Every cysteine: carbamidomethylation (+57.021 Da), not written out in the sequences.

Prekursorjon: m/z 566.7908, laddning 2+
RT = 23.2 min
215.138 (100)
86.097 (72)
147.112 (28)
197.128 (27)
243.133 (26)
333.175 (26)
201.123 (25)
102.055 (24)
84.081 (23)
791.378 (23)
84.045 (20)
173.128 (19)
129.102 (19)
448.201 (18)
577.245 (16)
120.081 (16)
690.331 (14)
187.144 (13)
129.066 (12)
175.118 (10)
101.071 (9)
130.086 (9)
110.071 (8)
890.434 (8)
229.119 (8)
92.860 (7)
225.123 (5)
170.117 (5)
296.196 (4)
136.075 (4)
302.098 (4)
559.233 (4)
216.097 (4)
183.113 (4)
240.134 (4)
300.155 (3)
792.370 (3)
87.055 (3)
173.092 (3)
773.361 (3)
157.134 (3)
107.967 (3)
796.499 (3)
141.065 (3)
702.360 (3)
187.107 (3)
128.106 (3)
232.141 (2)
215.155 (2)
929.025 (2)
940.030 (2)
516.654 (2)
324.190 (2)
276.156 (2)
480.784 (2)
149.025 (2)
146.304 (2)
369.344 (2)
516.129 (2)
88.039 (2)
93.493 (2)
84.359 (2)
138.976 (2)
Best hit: EIVTLEN(+0.98)GEK
Probability: 99%
Modifications: deamidation on N7
Theoretical neutral mass: 1131.5659 Da
Share of listed intensity explained: 72%
Backbone bonds with an ion: 8 of 9
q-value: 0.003
Observed mass: 1131.567 Da
Marked peaks: 84.045 imm(E-H2O), 84.081 imm(K-NH3), 86.097 imm(L/I), 102.055 a1, 129.102 y1-H2O, 130.086 y1-NH3, 147.112 y1, 173.128 internal VT-CO, 183.113 internal VT-H2O, 201.123 internal VT, 215.138 a2, 225.123 b2-H2O, 243.133 b2, 276.156 y2, 302.098 internal EN(+0.98)G, 324.190 b3-H2O, 333.175 y3, 448.201 y4, 559.233 y5-H2O, 577.245 y5, 690.331 y6, 773.361 y7-H2O, 791.378 y7, 890.434 y8

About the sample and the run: Sample conditions: organism: bioreactor microbial community (Methylocystis, Pseudoxanthomonas, Meiothermus); treatment: methane with selenate as electron acceptor. enzyme=trypsin. Instrument: Q Exactive Plus, HCD.